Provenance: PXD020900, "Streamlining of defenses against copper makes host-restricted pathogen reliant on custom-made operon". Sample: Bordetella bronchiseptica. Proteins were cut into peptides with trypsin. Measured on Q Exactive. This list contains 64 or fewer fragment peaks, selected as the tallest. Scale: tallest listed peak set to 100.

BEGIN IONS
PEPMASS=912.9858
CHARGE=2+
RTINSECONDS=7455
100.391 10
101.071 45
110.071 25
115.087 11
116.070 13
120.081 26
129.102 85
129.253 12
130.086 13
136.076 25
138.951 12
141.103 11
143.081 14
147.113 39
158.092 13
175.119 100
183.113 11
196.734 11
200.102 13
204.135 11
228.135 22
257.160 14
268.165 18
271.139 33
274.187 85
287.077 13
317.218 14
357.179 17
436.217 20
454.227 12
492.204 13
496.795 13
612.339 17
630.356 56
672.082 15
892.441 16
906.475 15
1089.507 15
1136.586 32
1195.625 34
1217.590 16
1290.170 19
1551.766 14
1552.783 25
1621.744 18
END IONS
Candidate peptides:
- AAQVGFVPRPGDQVEVR, fairly confident
Modified residues: none; Calculated mass: 1823.9642 Da; Precursor mass error: -3.9 ppm; Explained intensity: 42%; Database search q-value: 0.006; Source protein: Exodeoxyribonuclease 7 large subunit (xseA, Q7WKU2)
Fragment ions: 175.119 = y1, 274.187 = y2, 630.356 = y5, 143.081 = b2, 271.139 = b3, 1195.625 = b12, 158.092 = y1-NH3, 257.160 = y2-NH3, 115.087 = a2, 357.179 = int. QVE, 101.071 = imm Q, 120.081 = imm F